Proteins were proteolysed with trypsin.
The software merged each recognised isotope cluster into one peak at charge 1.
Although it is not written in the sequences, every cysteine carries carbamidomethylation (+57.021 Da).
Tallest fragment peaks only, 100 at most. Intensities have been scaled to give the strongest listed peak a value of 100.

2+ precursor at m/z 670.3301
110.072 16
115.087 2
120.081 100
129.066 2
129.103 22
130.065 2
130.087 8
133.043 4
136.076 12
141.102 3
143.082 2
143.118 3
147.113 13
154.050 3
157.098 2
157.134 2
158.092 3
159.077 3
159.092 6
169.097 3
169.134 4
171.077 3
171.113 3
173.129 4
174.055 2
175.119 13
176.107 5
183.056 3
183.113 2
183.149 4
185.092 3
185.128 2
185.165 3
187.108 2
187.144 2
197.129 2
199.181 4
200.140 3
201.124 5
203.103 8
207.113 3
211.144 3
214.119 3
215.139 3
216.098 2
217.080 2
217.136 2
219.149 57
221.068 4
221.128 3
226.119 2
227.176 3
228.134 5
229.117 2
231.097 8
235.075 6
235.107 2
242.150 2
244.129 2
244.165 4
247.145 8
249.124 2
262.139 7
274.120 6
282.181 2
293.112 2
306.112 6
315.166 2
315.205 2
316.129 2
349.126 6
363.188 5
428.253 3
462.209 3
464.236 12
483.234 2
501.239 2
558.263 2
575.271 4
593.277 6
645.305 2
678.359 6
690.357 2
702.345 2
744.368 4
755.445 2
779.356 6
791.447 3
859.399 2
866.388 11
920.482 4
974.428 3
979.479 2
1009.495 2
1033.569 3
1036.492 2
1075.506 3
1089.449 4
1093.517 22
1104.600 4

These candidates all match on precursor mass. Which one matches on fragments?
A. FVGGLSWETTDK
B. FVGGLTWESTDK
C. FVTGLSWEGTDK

Candidate A: FVGGLSWETTDK.

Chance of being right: 99%
What each peak is: 120.081 is Imm-F, 129.103 is y1-H2O+, 130.087 is y1-NH3+, 143.118 is internal GL-CO, 147.113 is y1+, 157.098 is internal VG, 159.092 is Imm-W, 171.113 is internal GL, 173.129 is internal LS-CO, 183.113 is internal LS-H2O, 185.092 is internal TT-H2O, 201.124 is internal LS, 203.103 is internal TT, 214.119 is internal VGG, 217.080 is internal TD, 219.149 is a2+, 228.134 is internal GGL, 231.097 is internal ET, 244.129 is y2-H2O+, 247.145 is b2+, 262.139 is y2+, 274.120 is internal SW, 315.166 is internal GGLS, 316.129 is internal WE, 363.188 is y3+, 464.236 is y4+, 575.271 is y5-H2O+, 593.277 is y5+, 779.356 is y6+, 866.388 is y7+, 979.479 is y8+, 1036.492 is y9+, 1075.506 is y10-H2O+, 1093.517 is y10+